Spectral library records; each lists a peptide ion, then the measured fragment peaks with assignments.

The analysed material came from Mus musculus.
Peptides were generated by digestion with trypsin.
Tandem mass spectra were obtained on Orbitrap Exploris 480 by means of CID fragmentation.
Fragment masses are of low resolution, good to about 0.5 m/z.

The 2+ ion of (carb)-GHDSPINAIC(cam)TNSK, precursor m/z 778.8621
334.30;6
336.19;8
353.25;19 [b3]
362.19;9
440.25;30 [b4]
609.27;37 [y5]
610.30;13 [y5 13C]
617.57;6
639.24;7
649.99;6
650.70;6
664.39;6
686.64;9
692.93;6
706.06;8 [b13^2+]
707.45;10
712.30;9
712.96;7
714.13;18
720.00;18
722.75;17
723.61;7
728.83;22
729.81;20
733.77;10
734.58;19
735.69;10
740.01;34
743.34;11
747.58;12
748.22;13
748.95;15
749.72;6
754.66;9
756.11;6
757.25;79
758.04;78
758.65;9
760.54;23
761.45;67
764.40;16 [b7]
766.36;20
769.04;11
770.12;100 [prec-18^2+]
771.10;73
813.07;6
835.52;14 [b8]
890.57;7 [y8-17]
907.42;19 [y8]
921.59;6
937.56;6
948.68;12 [b9]
949.67;8 [b9 13C]
988.30;7
1017.74;7
1020.62;6 [y9]
1117.68;70 [y10]
1118.75;37 [y10 13C]
1191.72;7 [b11-18]
1204.81;27 [y11]
1205.77;19 [y11 13C]
1206.76;6
1319.91;11 [y12]
1320.54;10
Probability correct: 85%

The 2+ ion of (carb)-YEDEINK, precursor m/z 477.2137
136.06;2 [immonium Y]
178.91;14 [a1]
206.88;15 [b1]
207.81;2
221.12;3
261.14;4 [y2]
262.14;2
293.09;2
335.92;8 [b2]
344.13;2
346.15;2
362.39;4
363.36;2
371.83;2
373.12;2
374.25;6
383.98;2
397.91;2
412.16;2
415.01;4
416.88;4
417.84;6
418.87;3
423.77;4
427.54;2
431.61;5
432.56;2
433.85;3
438.31;3
440.17;3
441.88;4
443.24;4
446.77;9
447.90;2
449.90;3
451.21;2
454.10;3
455.79;100
456.97;3
457.77;3
458.76;20
459.80;27
460.76;2
461.88;3
463.43;2
465.12;4
467.10;7
467.89;18 [prec-18^2+]
468.78;26
470.14;4
471.58;3
554.72;2
580.21;2
607.19;2
618.26;23 [y5]
619.35;3 [y5 13C]
623.35;3
693.32;3 [b5]
705.36;5
730.34;2
747.26;22 [y6]
748.36;5 [y6 13C]
806.31;2
807.32;2
Probability correct: 85%

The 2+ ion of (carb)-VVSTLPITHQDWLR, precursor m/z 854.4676
252.09;3
270.15;2 [y2-18]
310.98;5
312.19;2
394.12;27
395.14;6
412.13;14 [b4-18]
413.37;2
430.20;2 [b4]
474.26;9 [y3]
475.35;3 [y3 13C]
525.23;16 [b5-18]
526.20;4 [b5-18 13C]
547.22;3
583.22;12 [y9^2+]
584.05;11
639.63;3
640.38;15 [b6]
681.41;2
707.69;2
716.31;2
717.38;7 [y5]
718.44;3 [y5 13C]
725.40;2
726.32;2
733.64;3
734.40;19
741.60;3
765.60;4
781.62;2
783.73;19 [y13^2+]
784.75;3
805.89;4
815.05;5
818.71;3
824.47;3
827.83;4
830.84;2
833.24;65
834.27;7
835.06;3
835.87;4
836.96;14
839.05;6
842.90;5
845.42;6
846.30;28 [prec-17^2+]
896.72;2
947.60;2
955.54;13 [y7]
956.62;3 [y7 13C]
974.44;2
1004.01;2
1165.68;100 [y9]
1166.67;60 [y9 13C]
1167.67;13
1191.71;3
1234.65;9 [b11]
1235.65;3 [b11 13C]
1278.72;8 [y10]
1279.68;6 [y10 13C]
1379.82;2 [y11]
1380.83;2 [y11 13C]
1466.83;3 [y12]
Probability correct: 90%